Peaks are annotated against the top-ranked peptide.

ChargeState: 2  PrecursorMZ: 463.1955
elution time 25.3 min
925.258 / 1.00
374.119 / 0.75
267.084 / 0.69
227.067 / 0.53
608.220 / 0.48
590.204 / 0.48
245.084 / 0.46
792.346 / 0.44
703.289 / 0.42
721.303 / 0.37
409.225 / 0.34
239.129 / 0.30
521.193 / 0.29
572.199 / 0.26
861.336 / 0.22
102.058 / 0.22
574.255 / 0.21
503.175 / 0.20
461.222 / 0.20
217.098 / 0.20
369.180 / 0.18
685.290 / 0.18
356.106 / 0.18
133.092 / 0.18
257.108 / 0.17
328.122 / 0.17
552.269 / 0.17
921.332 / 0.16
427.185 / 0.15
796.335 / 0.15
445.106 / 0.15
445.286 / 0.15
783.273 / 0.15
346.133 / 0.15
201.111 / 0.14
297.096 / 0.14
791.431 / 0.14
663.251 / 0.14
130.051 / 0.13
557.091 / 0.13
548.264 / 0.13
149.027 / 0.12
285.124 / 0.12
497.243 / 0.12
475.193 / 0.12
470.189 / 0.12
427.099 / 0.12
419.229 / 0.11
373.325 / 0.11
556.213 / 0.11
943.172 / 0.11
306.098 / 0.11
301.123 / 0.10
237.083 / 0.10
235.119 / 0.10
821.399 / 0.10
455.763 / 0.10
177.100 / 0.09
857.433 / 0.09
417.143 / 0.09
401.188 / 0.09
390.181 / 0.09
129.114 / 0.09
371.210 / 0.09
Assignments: 552.269 y5 | 796.335 y7 | 130.051 b1 | 245.084 b2 | 374.119 b3 | 521.193 b4 | 608.220 b5 | 721.303 b6 | 792.346 b7 | 227.067 b2-H2O | 356.106 b3-H2O | 503.175 b4-H2O | 590.204 b5-H2O | 703.289 b6-H2O | 102.058 a1 | 346.133 a3 | 419.229 int FSLA
Peptide matches:
#1 (+42.01)-SDEFSLAD [99%]
Chemical formula: C39H56N8O18 | Calculated mass: 924.3713 Da | Precursor error: +5.6 ppm | Matched intensity: 40% | Bonds covered: 7 of 7 | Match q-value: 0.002 | From protein: MAPK-interacting and spindle-stabilizing protein-like (MAPK1IP1L, Q8NDC0) | Position in protein: 2-9 | Neutral mass: 924.376 Da | Order not fixed by the main ion series: none

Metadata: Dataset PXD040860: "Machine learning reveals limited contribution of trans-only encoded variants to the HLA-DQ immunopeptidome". Sample: Homo sapiens. The sample: run type: fraction series; strain: IHW09061; material: HLA-homozygous B lymphoblastoid cells; medium: RPMI with 15% fetal bovine serum and sodium pyruvate; extract: HLA-DQ-bound peptides (SPVL3 antibody affinity eluate); fraction: RP-HPLC fraction 21. No protease was added before measurement. The peptides were measured on TripleTOF 5600.